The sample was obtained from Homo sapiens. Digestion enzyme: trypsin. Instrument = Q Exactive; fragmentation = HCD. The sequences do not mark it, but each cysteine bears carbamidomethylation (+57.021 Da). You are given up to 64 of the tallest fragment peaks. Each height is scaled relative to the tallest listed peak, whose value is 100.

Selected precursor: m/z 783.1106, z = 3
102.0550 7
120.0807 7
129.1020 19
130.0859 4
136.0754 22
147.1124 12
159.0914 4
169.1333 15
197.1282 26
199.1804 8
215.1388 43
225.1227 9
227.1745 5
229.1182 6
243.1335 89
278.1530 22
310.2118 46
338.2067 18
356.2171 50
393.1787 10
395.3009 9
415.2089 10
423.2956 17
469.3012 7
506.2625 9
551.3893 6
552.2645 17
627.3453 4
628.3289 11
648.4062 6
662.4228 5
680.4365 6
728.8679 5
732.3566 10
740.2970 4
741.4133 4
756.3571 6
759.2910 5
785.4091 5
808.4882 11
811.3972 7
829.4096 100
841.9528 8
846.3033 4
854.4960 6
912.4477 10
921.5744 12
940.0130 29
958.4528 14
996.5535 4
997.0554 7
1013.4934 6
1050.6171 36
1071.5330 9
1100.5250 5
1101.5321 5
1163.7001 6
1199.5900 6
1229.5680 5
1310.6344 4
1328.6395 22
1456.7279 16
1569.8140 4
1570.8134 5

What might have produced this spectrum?
* ELLLPVLIKEQLEPPEIDMK: 99%

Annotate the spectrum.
{"102.06": "a1", "129.10": "y1-H2O", "130.09": "y1-NH3", "147.11": "y1", "169.13": "int PV-CO", "197.13": "int PV", "199.18": "int LL-CO", "215.14": "a2", "225.12": "b2-H2O", "227.17": "int LL", "229.12": "int ID", "243.13": "b2", "278.15": "y2", "310.21": "int LPV", "338.21": "b3-H2O", "356.22": "b3", "393.18": "y3", "415.21": "y7^2+", "423.30": "int LLPV", "469.30": "b4", "506.26": "y4", "551.39": "int PVLIK", "552.26": "int PPEID", "680.44": "int PVLIKE", "728.87": "y12^2+", "732.36": "y6", "785.41": "y13^2+", "808.49": "b14^2+", "811.40": "y7-H2O", "829.41": "y7", "841.95": "y14^2+", "940.01": "y16^2+", "958.45": "y8", "996.55": "y17^2+", "997.06": "y17^2+ iso1", "1071.53": "y9", "1199.59": "y10", "1310.63": "y11-H2O", "1328.64": "y11", "1456.73": "y12", "1569.81": "y13", "1570.81": "y13 iso1"}

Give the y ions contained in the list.
y1, y2, y3, y4, y6, y7, y8, y9, y10, y11, y12, y13, y14, y16 and y17.

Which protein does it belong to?
Titin (TTN, Q8WZ42), residues 27387 to 27406.

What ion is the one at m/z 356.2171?
m/z 356.2171 is labelled b3, which refers to the first 3 residues (ELL), charge 1+.

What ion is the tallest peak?
You are looking at y7 at m/z 829.4096, which corresponds to the last 7 residues (PPEIDMK), charge 1+.